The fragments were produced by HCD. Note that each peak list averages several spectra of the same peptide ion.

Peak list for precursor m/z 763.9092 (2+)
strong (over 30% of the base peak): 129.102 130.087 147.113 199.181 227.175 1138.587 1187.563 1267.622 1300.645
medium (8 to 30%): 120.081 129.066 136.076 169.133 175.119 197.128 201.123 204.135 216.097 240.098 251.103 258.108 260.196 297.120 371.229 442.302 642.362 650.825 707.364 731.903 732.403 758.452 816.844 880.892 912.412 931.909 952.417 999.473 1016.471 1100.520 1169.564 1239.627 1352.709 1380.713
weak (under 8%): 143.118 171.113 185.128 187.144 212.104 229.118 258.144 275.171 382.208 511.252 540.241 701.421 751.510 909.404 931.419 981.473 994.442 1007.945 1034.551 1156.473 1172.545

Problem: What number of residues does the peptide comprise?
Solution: Residues: 14.

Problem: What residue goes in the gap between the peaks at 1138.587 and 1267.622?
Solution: For a gap of 129.035, the match is glutamate (E), with residue mass 129.043.

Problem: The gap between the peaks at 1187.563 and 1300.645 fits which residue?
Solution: The gap amounts to 113.082; the matching residue is leucine or isoleucine (L/I) at residue mass 113.084.

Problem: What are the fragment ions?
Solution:
- 147.113: y1 +K
- 260.196: y2 +I
- 999.473: y9
- 1100.520: y10 +T
- 1187.563: y11 +S
- 1300.645: y12 +I
- 650.825: y12^2
- 707.364: y13^2 +I
- 227.175: b2 +II
- 1138.587: b11
- 1267.622: b12 +E
- 1380.713: b13 +I
- 129.102: y1-H2O
- 130.087: y1-NH3
- 371.229: y3-H2O
- 981.473: y9-H2O
- 1169.564: y11-H2O
- 199.181: a2
- 1239.627: a12
- 1352.709: a13
- 201.123: internal IS
- 251.103: internal ID(+21.98)

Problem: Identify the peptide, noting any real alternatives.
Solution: IIISTGMATIDEIK with a sodium ion in place of a proton (+21.982 Da) (unlocalised)
Conf.: firm, 99%

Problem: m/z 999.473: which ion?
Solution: Peak at m/z 999.473, assigned y9: the last 9 residues (GMATIDEIK), charge 1+.

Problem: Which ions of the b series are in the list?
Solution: b2, b11, b12 and b13.